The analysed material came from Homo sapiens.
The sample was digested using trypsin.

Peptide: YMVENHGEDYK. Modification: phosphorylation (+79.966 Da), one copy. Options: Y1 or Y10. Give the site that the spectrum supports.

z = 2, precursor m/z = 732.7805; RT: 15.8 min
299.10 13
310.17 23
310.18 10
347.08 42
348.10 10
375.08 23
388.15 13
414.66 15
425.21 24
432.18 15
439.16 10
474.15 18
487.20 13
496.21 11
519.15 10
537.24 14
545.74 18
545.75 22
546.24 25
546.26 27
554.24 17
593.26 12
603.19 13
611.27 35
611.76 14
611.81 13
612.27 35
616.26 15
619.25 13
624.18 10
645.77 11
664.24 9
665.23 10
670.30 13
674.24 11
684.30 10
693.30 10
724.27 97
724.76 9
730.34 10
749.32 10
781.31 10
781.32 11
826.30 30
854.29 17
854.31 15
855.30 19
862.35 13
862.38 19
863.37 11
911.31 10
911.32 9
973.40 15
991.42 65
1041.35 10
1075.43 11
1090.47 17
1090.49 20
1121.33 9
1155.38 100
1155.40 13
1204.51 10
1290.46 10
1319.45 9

Looking at y5 at 611.27, y8 at 991.42 and b9 at 1155.38, the match is with Y1, not with Y10. The site is Y1, and the peptide is written Y(+79.97)MVENHGEDYK.

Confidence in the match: confident
Ion assignments:
  310.17 y2
  347.08 a2
  375.08 b2
  425.21 y3
  439.16 HGED internal
  474.15 b3
  487.20 y8-18^2
  496.21 y8^2
  537.24 y9-17^2
  545.74 y9^2
  554.24 y4
  593.26 y5-18
  603.19 b4
  611.27 y5
  724.27 parent-17^2
  826.30 a6
  854.29 b6
  862.38 y7
  911.31 b7
  973.40 y8-18
  991.42 y8
  1090.47 y9
  1155.38 b9
  1204.51 y10-17